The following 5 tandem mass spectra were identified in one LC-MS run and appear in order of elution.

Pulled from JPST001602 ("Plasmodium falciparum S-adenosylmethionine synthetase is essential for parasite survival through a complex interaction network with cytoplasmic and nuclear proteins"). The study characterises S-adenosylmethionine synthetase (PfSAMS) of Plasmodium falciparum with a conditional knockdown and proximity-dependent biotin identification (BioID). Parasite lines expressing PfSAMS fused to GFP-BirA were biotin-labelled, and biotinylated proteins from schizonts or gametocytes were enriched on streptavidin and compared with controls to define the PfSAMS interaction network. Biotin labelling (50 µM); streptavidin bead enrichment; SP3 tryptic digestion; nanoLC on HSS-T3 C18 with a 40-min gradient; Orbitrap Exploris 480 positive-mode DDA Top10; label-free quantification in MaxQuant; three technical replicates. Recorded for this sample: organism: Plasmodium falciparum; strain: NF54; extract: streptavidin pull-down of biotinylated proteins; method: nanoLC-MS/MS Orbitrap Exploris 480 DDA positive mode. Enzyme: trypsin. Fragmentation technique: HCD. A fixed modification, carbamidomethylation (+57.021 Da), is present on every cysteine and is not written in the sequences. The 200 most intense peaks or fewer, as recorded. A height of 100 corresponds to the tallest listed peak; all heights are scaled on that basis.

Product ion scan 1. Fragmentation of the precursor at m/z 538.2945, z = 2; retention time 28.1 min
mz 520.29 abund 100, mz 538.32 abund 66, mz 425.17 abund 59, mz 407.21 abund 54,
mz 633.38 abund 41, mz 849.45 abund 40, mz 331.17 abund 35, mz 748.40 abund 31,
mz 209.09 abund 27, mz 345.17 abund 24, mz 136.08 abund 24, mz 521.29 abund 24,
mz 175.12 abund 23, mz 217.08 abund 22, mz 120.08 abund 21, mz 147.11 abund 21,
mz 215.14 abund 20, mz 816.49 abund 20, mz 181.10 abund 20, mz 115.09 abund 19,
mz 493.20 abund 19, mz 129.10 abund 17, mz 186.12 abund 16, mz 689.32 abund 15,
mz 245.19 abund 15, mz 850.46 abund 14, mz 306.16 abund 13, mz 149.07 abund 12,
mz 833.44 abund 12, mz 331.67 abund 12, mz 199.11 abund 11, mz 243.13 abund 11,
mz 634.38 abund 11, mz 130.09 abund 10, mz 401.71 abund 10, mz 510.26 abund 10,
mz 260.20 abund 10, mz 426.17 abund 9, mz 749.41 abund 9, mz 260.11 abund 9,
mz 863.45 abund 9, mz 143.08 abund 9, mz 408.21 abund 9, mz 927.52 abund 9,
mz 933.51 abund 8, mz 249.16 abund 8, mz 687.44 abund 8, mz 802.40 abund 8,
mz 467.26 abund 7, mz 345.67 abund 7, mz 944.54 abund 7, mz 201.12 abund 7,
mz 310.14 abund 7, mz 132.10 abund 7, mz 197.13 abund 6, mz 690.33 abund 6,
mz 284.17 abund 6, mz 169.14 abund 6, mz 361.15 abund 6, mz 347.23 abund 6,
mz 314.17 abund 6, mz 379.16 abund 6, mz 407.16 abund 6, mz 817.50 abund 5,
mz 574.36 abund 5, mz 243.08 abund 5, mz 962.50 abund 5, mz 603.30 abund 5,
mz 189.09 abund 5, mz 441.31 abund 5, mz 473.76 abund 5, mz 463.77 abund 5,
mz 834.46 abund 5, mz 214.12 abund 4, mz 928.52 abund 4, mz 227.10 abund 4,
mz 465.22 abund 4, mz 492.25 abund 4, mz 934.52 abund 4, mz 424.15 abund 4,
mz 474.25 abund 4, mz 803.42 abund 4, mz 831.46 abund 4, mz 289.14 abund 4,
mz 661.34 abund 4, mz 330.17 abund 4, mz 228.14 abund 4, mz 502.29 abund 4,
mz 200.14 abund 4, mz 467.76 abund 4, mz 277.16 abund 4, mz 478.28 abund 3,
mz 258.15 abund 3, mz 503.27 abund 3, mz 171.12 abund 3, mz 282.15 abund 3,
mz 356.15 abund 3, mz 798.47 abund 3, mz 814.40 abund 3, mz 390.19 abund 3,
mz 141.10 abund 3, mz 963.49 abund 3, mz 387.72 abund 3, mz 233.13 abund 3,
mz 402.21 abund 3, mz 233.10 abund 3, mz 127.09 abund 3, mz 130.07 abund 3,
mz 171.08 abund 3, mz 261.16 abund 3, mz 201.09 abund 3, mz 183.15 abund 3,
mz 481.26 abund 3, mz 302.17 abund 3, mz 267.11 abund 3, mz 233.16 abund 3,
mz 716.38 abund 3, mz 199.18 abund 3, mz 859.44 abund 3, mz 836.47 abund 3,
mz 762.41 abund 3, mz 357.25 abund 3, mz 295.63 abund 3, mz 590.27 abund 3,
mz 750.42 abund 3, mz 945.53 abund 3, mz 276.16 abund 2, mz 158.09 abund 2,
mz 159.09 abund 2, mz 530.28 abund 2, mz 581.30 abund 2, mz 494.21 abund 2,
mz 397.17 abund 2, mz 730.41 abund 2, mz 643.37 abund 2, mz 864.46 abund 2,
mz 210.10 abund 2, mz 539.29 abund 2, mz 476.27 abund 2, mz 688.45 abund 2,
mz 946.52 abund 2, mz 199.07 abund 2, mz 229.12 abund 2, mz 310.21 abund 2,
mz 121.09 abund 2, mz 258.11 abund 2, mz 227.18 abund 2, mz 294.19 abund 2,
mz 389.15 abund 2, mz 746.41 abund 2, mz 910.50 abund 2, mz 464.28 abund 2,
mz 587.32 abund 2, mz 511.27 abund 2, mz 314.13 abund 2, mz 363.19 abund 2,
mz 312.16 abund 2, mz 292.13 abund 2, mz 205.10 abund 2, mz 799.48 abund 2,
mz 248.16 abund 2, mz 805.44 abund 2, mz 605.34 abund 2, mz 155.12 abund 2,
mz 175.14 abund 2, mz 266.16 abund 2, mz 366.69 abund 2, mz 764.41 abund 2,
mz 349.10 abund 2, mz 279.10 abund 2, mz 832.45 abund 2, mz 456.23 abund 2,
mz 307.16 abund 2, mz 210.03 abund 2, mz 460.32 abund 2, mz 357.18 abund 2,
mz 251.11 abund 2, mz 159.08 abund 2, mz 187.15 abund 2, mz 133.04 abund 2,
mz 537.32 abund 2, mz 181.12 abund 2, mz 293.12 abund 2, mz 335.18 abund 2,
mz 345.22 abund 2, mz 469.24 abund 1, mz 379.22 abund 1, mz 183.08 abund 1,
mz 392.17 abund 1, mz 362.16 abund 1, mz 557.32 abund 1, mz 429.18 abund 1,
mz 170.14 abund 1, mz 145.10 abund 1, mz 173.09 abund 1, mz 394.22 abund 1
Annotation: 129.10 -> y1-H2O, 130.09 -> y1-NH3, 147.11 -> y1, 243.08 -> b2-NH3, 260.11 -> b2, 260.20 -> y2, 347.23 -> y3, 361.15 -> a3, 362.16 -> a3 M+1, 389.15 -> b3, 460.32 -> y4, 463.77 -> y8-H2O²⁺, 464.28 -> y8-H2O²⁺ M+1, 574.36 -> y5, 687.44 -> y6, 798.47 -> y7-H2O, 816.49 -> y7, 817.50 -> y7 M+1, 927.52 -> y8-NH3, 928.52 -> y8-NH3 M+1, 944.54 -> y8
Interpretation: MQEINLSIK
Confidence: strong, 90%
Apparently also in the isolation window: EPTDILTMR, charge 2, m/z 538.28; its peaks: 175.12 -> y1, 227.10 -> b2, 306.16 -> y2, 407.21 -> y3, 520.29 -> y4, 633.38 -> y5, 748.40 -> y6, 849.45 -> y7

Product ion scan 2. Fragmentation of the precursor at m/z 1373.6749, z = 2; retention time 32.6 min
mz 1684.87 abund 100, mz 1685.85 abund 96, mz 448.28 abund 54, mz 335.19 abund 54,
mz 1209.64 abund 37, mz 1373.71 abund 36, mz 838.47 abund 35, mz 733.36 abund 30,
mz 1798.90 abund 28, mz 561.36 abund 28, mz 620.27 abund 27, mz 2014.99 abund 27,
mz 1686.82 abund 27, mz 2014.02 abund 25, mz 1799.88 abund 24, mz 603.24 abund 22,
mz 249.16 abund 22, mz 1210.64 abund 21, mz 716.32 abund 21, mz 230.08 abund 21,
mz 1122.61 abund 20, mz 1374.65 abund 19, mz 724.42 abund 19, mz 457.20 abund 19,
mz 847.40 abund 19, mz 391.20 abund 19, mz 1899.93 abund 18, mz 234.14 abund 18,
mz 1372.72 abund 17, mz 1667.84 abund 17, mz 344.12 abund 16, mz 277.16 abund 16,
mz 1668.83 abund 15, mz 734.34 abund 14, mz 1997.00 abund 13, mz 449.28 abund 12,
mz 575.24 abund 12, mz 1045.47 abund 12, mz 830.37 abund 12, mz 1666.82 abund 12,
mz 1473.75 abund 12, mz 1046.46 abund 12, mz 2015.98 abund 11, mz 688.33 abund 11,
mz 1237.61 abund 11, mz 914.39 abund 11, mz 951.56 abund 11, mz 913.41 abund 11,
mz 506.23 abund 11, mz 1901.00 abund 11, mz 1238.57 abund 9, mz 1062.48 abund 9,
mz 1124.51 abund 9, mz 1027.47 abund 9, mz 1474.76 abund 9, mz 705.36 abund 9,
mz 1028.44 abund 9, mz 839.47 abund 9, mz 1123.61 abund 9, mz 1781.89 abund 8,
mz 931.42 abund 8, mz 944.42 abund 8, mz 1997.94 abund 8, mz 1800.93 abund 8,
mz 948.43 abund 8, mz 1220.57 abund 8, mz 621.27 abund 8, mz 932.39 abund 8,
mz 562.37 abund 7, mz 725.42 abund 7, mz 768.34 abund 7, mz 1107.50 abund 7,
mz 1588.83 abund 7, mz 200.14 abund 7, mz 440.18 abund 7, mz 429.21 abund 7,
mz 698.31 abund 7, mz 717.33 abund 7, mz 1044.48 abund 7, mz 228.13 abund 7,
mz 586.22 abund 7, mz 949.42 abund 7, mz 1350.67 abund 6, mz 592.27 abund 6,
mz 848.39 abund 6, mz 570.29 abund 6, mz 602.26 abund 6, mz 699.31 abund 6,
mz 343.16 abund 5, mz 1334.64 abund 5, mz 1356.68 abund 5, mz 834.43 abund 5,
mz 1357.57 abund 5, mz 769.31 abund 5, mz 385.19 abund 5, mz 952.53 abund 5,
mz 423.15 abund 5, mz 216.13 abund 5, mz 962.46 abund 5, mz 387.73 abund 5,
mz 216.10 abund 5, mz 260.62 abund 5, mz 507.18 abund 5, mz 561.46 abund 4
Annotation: 200.14 -> int. IN-CO, 216.10 -> int. NT, 216.13 -> y2-H2O, 228.13 -> int. IN, 230.08 -> int. ND, 234.14 -> y2, 249.16 -> a2, 277.16 -> b2, 335.19 -> y3, 343.16 -> int. IND, 344.12 -> int. NDN, 391.20 -> b3, 448.28 -> y4, 449.28 -> y4 M+1, 457.20 -> int. INDN, 506.23 -> b4, 561.36 -> y5, 562.37 -> y5 M+1, 592.27 -> a5, 602.26 -> b5-H2O, 603.24 -> b5-NH3, 620.27 -> b5, 621.27 -> b5 M+1, 705.36 -> a6, 716.32 -> b6-NH3, 724.42 -> y6, 725.42 -> y6 M+1, 733.36 -> b6, 830.37 -> b7-NH3, 834.43 -> y15-NH3²⁺, 838.47 -> y7, 839.47 -> y7 M+1, 847.40 -> b7, 931.42 -> b8-NH3, 948.43 -> b8, 951.56 -> y8, 1044.48 -> b9-H2O, 1045.47 -> b9-NH3, 1062.48 -> b9, 1122.61 -> y10, 1123.61 -> y10 M+1, 1209.64 -> y11, 1210.64 -> y11 M+1, 1473.75 -> y13, 1474.76 -> y13 M+1, 1666.82 -> y15-H2O, 1667.84 -> y15-NH3, 1668.83 -> y15-NH3 M+1, 1684.87 -> y15, 1781.89 -> y16-NH3, 1798.90 -> y16, 1899.93 -> y17, 1997.00 -> y18-NH3, 2014.02 -> y18
Interpretation: YINDNINTNPNTYSGNINYIITSK
Confidence: very strong, 99%

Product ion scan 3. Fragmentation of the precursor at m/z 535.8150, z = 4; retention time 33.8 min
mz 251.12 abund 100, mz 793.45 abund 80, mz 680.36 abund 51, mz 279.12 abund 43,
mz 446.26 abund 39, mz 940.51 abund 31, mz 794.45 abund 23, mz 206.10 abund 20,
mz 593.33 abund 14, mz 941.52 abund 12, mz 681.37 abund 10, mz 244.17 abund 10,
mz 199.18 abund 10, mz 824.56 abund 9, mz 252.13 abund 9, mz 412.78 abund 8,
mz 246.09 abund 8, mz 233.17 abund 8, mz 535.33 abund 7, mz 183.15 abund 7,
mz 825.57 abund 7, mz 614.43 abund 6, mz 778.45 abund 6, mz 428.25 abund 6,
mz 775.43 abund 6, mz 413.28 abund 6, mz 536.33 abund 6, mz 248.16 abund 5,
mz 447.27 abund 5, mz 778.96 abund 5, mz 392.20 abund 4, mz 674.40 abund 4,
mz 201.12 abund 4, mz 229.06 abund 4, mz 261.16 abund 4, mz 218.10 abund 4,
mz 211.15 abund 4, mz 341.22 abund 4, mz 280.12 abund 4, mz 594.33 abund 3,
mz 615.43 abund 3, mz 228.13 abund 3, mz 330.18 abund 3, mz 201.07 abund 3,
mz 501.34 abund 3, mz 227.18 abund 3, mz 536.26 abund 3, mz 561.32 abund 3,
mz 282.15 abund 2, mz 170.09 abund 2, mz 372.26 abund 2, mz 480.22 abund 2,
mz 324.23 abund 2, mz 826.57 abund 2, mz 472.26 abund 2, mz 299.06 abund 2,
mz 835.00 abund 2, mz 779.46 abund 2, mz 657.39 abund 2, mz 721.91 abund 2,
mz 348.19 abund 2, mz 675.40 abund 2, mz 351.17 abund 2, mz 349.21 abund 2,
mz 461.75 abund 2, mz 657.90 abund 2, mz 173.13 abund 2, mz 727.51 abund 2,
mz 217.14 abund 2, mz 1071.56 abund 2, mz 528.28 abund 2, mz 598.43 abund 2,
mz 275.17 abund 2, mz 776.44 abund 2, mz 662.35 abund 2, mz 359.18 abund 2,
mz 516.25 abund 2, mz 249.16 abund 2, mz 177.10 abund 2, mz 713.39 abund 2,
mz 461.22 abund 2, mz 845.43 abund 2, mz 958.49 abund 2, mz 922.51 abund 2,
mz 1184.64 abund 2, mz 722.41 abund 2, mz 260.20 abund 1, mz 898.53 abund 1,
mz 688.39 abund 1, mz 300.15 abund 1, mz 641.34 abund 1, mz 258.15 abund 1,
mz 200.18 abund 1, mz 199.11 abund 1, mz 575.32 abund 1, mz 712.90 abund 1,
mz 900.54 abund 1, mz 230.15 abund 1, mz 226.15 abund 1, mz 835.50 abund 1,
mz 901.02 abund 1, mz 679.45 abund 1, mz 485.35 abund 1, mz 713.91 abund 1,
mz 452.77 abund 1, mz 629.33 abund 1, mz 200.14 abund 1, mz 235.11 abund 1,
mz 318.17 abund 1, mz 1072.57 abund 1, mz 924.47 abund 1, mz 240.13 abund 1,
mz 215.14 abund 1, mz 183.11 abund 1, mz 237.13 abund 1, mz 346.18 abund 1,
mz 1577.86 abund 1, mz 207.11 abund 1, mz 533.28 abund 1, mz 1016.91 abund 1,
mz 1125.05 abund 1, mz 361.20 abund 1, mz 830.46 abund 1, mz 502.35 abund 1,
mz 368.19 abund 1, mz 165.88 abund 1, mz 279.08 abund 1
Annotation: 199.18 -> a2, 200.18 -> a2 M+1, 226.15 -> y2-H2O, 227.18 -> b2, 244.17 -> y2, 341.22 -> b3, 372.26 -> y3, 472.26 -> b4, 485.35 -> y4, 598.43 -> y5, 657.39 -> y11²⁺, 712.90 -> y12-H2O²⁺, 713.39 -> y12-NH3²⁺, 721.91 -> y12²⁺, 722.41 -> y12²⁺ M+1, 778.45 -> y13²⁺, 778.96 -> y13²⁺ M+1, 779.46 -> y13²⁺ M+2
Interpretation: IINMILESEEKEILIKPK
Confidence: strong, 90%
Apparently also in the isolation window: MFLSFPTTK, charge 2, m/z 536.28; its peaks: 248.16 -> y2, 279.12 -> b2, 349.21 -> y3, 392.20 -> b3, 446.26 -> y4, 593.33 -> y5, 680.36 -> y6, 793.45 -> y7, 940.51 -> y8

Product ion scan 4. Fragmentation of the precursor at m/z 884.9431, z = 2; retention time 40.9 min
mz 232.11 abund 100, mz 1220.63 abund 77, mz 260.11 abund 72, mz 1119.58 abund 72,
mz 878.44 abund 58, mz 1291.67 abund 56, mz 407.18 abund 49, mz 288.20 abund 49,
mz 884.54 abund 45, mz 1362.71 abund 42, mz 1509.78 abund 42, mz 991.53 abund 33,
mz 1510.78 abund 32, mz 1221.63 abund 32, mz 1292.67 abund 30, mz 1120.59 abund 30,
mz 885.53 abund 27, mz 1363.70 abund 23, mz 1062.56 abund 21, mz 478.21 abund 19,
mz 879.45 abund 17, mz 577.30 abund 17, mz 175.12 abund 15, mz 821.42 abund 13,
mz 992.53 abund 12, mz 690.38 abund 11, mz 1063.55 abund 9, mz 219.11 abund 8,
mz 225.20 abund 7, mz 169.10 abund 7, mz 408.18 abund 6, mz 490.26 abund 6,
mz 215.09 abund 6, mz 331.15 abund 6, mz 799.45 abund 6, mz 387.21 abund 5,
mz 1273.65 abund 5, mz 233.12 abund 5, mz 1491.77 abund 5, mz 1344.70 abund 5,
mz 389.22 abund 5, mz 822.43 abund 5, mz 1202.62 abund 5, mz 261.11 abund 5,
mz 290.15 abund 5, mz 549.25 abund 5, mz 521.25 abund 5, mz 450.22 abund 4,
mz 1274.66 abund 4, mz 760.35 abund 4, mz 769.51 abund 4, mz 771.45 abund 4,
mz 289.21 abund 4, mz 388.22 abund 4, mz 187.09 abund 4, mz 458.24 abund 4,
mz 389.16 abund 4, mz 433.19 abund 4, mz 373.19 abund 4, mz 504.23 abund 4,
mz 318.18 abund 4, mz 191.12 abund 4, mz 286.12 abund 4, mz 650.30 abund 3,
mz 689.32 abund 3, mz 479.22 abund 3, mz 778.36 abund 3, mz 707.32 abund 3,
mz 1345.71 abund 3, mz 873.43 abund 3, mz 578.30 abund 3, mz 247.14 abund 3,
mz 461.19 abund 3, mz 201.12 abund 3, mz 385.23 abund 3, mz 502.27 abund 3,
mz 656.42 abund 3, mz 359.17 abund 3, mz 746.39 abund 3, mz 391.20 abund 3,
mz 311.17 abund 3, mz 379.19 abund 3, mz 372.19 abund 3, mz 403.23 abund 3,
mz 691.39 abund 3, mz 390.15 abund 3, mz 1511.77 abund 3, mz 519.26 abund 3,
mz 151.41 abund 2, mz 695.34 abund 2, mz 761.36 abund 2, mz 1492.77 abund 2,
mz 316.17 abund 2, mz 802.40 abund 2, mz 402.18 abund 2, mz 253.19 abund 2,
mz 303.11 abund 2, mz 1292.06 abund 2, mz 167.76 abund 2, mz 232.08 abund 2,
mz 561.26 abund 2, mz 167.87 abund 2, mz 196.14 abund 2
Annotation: 175.12 -> y1, 191.12 -> int. FA-CO, 201.12 -> int. LS, 219.11 -> int. FA, 232.11 -> a2, 233.12 -> a2 M+1, 247.14 -> int. VF, 260.11 -> b2, 261.11 -> b2 M+1, 288.20 -> y2, 289.21 -> y2 M+1, 290.15 -> int. FAA, 318.18 -> int. VFA, 373.19 -> int. ALGM, 389.16 -> b3-H2O, 391.20 -> int. FAAT, 403.23 -> y3, 407.18 -> b3, 408.18 -> b3 M+1, 450.22 -> a4, 478.21 -> b4, 479.22 -> b4 M+1, 490.26 -> y4, 521.25 -> a5, 549.25 -> b5, 577.30 -> y5, 578.30 -> y5 M+1, 650.30 -> b6, 689.32 -> b7-H2O, 690.38 -> y6, 691.39 -> y6 M+1, 707.32 -> b7, 746.39 -> y15-H2O²⁺, 760.35 -> b8-H2O, 778.36 -> b8, 821.42 -> y7, 822.43 -> y7 M+1, 873.43 -> b9-H2O, 878.44 -> y8, 879.45 -> y8 M+1, 991.53 -> y9, 992.53 -> y9 M+1, 1062.56 -> y10, 1119.58 -> y11, 1120.59 -> y11 M+1, 1202.62 -> y12-H2O, 1220.63 -> y12, 1221.63 -> y12 M+1, 1273.65 -> y13-H2O, 1274.66 -> y13-H2O M+1, 1291.67 -> y13, 1292.67 -> y13 M+1, 1344.70 -> y14-H2O, 1345.71 -> y14-H2O M+1, 1362.71 -> y14, 1363.70 -> y14 M+1, 1491.77 -> y15-H2O, 1492.77 -> y15-H2O M+1, 1509.78 -> y15, 1510.78 -> y15 M+1, 1511.77 -> y15 M+2
Interpretation: CVFAATGALGMLSSDLR
Confidence: very strong, 99%

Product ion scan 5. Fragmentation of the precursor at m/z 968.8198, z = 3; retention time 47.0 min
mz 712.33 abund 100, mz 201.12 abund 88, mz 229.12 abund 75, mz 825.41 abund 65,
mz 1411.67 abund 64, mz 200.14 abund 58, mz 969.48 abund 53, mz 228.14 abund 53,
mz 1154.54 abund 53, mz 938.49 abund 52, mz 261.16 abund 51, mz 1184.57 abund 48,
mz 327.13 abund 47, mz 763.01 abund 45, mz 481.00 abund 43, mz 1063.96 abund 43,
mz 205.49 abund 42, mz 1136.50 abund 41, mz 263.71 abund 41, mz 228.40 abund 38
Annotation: 201.12 -> a2, 229.12 -> b2, 261.16 -> y2, 327.13 -> int. PND, 712.33 -> y6, 825.41 -> y7, 938.49 -> y8, 1136.50 -> b10-NH3, 1184.57 -> y10, 1411.67 -> y12
Interpretation: DIINPNDEELLNINIDMILSSNYNK
Confidence: strong, 90%